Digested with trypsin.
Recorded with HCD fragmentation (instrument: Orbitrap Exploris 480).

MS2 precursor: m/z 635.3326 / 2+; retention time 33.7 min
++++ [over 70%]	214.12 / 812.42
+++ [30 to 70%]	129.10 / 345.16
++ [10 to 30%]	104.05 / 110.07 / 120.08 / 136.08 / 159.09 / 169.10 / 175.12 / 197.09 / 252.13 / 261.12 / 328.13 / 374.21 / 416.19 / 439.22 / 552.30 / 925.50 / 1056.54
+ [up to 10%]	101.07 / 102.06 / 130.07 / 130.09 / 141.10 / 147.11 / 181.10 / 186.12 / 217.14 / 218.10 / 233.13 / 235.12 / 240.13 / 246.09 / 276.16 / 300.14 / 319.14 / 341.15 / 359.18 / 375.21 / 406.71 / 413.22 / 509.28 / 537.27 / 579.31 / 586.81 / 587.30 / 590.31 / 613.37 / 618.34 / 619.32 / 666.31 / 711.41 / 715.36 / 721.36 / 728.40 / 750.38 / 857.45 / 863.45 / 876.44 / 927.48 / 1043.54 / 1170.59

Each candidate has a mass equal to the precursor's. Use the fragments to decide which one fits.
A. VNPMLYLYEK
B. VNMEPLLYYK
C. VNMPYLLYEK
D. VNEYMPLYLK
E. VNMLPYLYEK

Answer: E

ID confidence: 99%
Fragment annotation:
147.11: y1
276.16: y2
439.22: y3
552.30: y4
715.36: y5
812.42: y6
406.71: y6²⁺
925.50: y7
1056.54: y8
1170.59: y9
214.12: b2
345.16: b3
129.10: y1-H2O
130.09: y1-NH3
197.09: b2-NH3
328.13: b3-NH3
186.12: a2
218.10: internal NM-CO
233.13: internal PY-CO
246.09: internal NM
261.12: internal PY
359.18: internal NML
374.21: internal LPY
537.27: internal PYLY
666.31: internal PYLYE
102.06: immonium E
104.05: immonium M
136.08: immonium Y